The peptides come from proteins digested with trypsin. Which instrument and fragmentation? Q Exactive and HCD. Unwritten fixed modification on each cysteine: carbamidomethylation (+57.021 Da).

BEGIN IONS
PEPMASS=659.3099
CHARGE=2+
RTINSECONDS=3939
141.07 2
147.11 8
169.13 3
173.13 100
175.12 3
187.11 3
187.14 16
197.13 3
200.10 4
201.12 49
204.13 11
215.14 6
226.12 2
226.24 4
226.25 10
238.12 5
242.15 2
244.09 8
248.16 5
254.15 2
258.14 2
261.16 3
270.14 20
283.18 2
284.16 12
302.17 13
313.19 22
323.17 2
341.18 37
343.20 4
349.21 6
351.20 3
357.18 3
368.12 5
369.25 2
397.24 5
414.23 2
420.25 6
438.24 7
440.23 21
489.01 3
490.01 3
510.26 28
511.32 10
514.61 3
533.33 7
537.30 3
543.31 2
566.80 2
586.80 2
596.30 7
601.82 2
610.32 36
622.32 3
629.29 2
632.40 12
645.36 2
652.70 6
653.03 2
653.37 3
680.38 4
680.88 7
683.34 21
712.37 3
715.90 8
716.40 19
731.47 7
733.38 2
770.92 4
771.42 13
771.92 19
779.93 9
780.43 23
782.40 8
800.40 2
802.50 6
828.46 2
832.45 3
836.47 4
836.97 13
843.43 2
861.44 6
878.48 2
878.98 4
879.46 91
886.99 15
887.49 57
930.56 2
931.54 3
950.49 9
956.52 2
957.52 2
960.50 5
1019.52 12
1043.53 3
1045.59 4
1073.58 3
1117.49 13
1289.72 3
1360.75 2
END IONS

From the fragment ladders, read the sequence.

Precursor (2+) at m/z 659.3099: neutral mass 1316.605 Da.

The y ions, taken from the C-terminus, build up from water plus a proton (19.018):
y1 147.11: +128.09 = K
y2 204.13: +57.02 = G
y3 351.20: +147.07 = F
y4 438.24: +87.04 = S
y6 596.30: +158.06 = a gap that could be A + S, or G + T
y7 683.34: +87.04 = S
y8 782.40: +99.06 = V
y9 879.46: +97.06 = P
y10 950.49: +71.03 = A
y11 1117.49: +167.00 = S(+79.97)
Subtracting the last y ion from MH+: 200.12 = a gap that could be L/I + S, or T + V

b ions read from the N-terminal end; the starting point is a proton (1.007):
b2 201.12: +200.11 = a gap that could be L/I + S, or T + V
b3 368.12: +167.00 = S(+79.97)

What the steps support is <gap 200.11>S[+79.9663]APVS<gap 158.06>SFGK; they leave the rest open.

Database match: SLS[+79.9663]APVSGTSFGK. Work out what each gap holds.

SL weighs 200.116, for the gap of 200.11.
GT weighs 158.069, for the gap of 158.06.
Whole peptide: calculated 1316.601 Da, measured 1316.605.

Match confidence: very high, 99%
Peak identities:
- 147.11: y1+
- 169.13: int PV-CO
- 173.13: a2+
- 187.11: y2-NH3+
- 197.13: int PV
- 201.12: b2+
- 204.13: y2+
- 270.14: b3-H3PO4+
- 284.16: int PVS
- 341.18: b4-H3PO4+
- 351.20: y3+
- 368.12: b3+
- 438.24: y4+
- 440.23: y9++
- 510.26: y11-H3PO4++
- 537.30: b6-H3PO4+
- 566.80: y12-H3PO4++
- 596.30: y6+
- 610.32: parent-H3PO4++
- 683.34: y7+
- 782.40: y8+
- 861.44: y9-H2O+
- 879.46: y9+
- 950.49: y10+
- 1019.52: y11-H3PO4+
- 1117.49: y11+
Likely co-fragmented peptide: TVTIQAADKDQAVVLATTK (3+, m/z 658.37): y2+ 248.16, b3+ 302.17, y3+ 349.21, y4+ 420.25, y5+ 533.33, b5+ 543.31, y6+ 632.40, y7+ 731.47, y8+ 802.50, y9+ 930.56, y10+ 1045.59